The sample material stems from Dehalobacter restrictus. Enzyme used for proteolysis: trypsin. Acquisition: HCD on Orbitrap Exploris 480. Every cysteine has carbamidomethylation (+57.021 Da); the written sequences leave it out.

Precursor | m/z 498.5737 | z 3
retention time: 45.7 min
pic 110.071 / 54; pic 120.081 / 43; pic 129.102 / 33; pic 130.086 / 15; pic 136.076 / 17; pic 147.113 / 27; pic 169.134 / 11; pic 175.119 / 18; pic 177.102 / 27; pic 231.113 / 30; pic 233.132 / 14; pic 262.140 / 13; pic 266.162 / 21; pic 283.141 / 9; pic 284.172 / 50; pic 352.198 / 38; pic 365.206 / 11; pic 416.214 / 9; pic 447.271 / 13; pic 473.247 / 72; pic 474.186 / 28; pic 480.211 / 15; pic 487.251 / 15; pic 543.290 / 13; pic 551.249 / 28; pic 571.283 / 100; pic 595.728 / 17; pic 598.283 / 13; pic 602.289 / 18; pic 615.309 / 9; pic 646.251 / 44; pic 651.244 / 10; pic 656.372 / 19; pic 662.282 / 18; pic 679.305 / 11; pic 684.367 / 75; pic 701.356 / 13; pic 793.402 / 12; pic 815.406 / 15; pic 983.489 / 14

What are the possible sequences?
VRDAEIMQAAM[Oxidation]DK
Chance of being right: 99%
Not ruled out: none close

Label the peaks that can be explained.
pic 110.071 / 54 unassigned; pic 120.081 / 43 b2-NH3 2+; pic 129.102 / 33 y1-H2O; pic 130.086 / 15 y1-NH3; pic 136.076 / 17 unassigned; pic 147.113 / 27 y1; pic 169.134 / 11 unassigned; pic 175.119 / 18 unassigned; pic 177.102 / 27 b3-H2O 2+; pic 231.113 / 30 unassigned; pic 233.132 / 14 unassigned; pic 262.140 / 13 y2; pic 266.162 / 21 unassigned; pic 283.141 / 9 unassigned; pic 284.172 / 50 unassigned; pic 352.198 / 38 unassigned; pic 365.206 / 11 unassigned; pic 416.214 / 9 y4-CH4SO; pic 447.271 / 13 unassigned; pic 473.247 / 72 unassigned; pic 474.186 / 28 unassigned; pic 480.211 / 15 y4; pic 487.251 / 15 y5-CH4SO; pic 543.290 / 13 a5; pic 551.249 / 28 y5; pic 571.283 / 100 b5; pic 595.728 / 17 unassigned; pic 598.283 / 13 unassigned; pic 602.289 / 18 unassigned; pic 615.309 / 9 y6-CH4SO; pic 646.251 / 44 unassigned; pic 651.244 / 10 unassigned; pic 656.372 / 19 a6; pic 662.282 / 18 y6-NH3; pic 679.305 / 11 y6; pic 684.367 / 75 b6; pic 701.356 / 13 unassigned; pic 793.402 / 12 unassigned; pic 815.406 / 15 b7; pic 983.489 / 14 unassigned
Probably mixed in: M[Oxidation]IIHPGQVEPSNR (3+, m/z 498.59): y1 (175.119), y4 (473.247), y5 (602.289), y6 (701.356), b7 (793.402), y9 (983.489)